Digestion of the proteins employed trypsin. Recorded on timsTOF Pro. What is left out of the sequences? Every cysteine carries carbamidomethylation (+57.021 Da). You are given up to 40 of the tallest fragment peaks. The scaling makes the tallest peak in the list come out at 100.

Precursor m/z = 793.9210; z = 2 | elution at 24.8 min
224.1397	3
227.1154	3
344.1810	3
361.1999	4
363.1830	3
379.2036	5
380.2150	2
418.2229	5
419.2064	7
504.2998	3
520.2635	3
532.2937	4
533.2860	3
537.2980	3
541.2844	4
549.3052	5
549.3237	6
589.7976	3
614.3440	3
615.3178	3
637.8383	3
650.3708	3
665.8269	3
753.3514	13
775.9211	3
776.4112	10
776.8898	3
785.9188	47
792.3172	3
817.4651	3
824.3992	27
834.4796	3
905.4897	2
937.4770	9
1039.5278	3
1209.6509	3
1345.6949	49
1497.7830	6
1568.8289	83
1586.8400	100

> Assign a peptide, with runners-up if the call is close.
QLHGLTIASERPGHA (confidence 99%)

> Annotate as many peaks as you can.
224.14 (b2-18); 227.12 (y2); 361.20 (b3-18); 379.20 (b3); 418.22 (b4-18); 419.21 (b4-17); 520.26 (y5-17); 532.29 (b5-17); 537.30 (y5); 549.31 (b5); 650.37 (b6); 753.35 (y7); 817.47 (b8-17); 824.40 (y8); 834.48 (b8); 937.48 (y9); 1345.69 (y13); 1497.78 (b14); 1586.84 (precursor)

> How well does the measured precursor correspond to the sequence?
Using the theoretical m/z of 793.9235, one obtains an error of -3.2 ppm.

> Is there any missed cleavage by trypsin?
No, none.